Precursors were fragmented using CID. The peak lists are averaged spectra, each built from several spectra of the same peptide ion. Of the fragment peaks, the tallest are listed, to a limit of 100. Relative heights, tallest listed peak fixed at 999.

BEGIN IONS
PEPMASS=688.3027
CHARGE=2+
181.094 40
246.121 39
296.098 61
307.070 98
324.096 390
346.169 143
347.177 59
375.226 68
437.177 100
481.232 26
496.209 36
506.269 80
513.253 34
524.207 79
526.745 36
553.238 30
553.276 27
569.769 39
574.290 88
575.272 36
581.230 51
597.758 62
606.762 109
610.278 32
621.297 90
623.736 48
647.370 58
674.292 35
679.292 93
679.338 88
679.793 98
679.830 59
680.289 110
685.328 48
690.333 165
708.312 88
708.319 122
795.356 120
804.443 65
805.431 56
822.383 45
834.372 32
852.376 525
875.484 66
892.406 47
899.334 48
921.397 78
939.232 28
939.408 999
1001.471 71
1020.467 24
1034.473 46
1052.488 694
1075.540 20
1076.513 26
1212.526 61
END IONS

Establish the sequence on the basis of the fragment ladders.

Neutral mass 1374.591 Da (precursor m/z 688.3027, 2+).

From a start of water plus a proton (19.018), the y ions read from the C-terminal end:
y(n) 506.269: +487.251 = an unread stretch
y(n) 621.297: +115.028 = D
y(n) 708.319: +87.022 = S
y(n) 795.356: +87.037 = S
y(n) 852.376: +57.020 = G
y(n) 939.408: +87.032 = S
y(n) 1052.488: +113.080 = L/I
y(n) 1212.526: +160.038 = a gap that may be C + G (this step gives no order)
What remains between the final y ion and the whole peptide (MH+)? 163.07 = Y

For the b series, read from the N-terminus and start from a proton (1.007):
b(n) 324.096: +323.089 = an unread stretch
b(n) 437.177: +113.081 = L/I
b(n) 524.207: +87.030 = S
b(n) 581.230: +57.023 = G

Result: Y{160.038}LSGSSD{487.251}, incomplete where a mass is shown. Each L may be isoleucine.

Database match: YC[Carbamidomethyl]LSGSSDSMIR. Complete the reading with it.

160.038 = C[Carbamidomethyl] (calculated 160.031)
487.251 = SMIR (calculated 487.258)
Peptide mass: 1374.591 Da (calculated).

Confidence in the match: near certain
Identified fragments:
m/z 939.408: y9
m/z 1052.488: y10
m/z 852.376: y8
m/z 324.096: b2
m/z 708.319: y6
m/z 795.356: y7
m/z 680.289: precursor-H2O^2 M+2
m/z 606.762: y11^2
m/z 437.177: b3
m/z 679.793: precursor-H2O^2 M+1
m/z 679.292: precursor-H2O^2
m/z 621.297: y5
m/z 506.269: y4
m/z 524.207: b4
m/z 921.397: y9-H2O
m/z 597.758: y11-H2O^2
m/z 296.098: a2
m/z 1212.526: y11
m/z 581.230: b5
m/z 1034.473: y10-H2O
m/z 526.745: y10^2
m/z 496.209: a4
m/z 834.372: y8-H2O
m/z 553.238: a5